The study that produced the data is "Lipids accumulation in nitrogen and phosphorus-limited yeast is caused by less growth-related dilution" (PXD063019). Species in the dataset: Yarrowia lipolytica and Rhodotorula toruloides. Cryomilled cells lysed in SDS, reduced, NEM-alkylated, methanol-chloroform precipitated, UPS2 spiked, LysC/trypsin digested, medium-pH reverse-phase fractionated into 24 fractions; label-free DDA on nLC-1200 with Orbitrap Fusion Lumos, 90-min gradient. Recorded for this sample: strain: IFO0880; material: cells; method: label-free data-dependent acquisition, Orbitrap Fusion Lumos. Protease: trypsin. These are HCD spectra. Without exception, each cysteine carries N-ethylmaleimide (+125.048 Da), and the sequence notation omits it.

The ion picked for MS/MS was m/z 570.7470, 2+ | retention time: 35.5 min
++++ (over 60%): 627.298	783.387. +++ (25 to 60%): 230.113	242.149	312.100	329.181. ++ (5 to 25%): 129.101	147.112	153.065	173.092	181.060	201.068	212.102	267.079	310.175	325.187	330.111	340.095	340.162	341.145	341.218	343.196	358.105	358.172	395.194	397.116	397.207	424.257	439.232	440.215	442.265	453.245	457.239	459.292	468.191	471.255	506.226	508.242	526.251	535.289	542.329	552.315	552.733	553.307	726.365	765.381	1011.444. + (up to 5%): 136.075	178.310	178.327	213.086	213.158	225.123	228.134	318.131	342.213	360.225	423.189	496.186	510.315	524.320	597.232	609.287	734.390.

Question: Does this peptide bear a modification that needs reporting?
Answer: Nope.

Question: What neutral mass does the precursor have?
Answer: Using (m/z − 1.00728) × 2, the mass is 1139.479 Da.

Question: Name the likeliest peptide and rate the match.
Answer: ECGVTESYK
Match confidence: near certain, 99%

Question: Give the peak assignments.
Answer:
y(1)-H2O+	129.10
immonium Y	136.08
y(1)+	147.11
y(2)+	310.18
internal TES	318.13
a(2)+	330.11
b(2)-H2O+	340.10
b(2)+	358.11
b(3)-H2O+	397.12
y(3)+	397.21
b(4)-H2O+	496.19
y(8)++	506.23
y(4)-H2O+	508.24
y(4)+	526.25
b(5)-H2O+	597.23
y(5)-H2O+	609.29
y(5)+	627.30
y(6)+	726.37
y(7)-H2O+	765.38
y(7)+	783.39
y(8)+	1011.44

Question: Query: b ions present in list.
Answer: b2.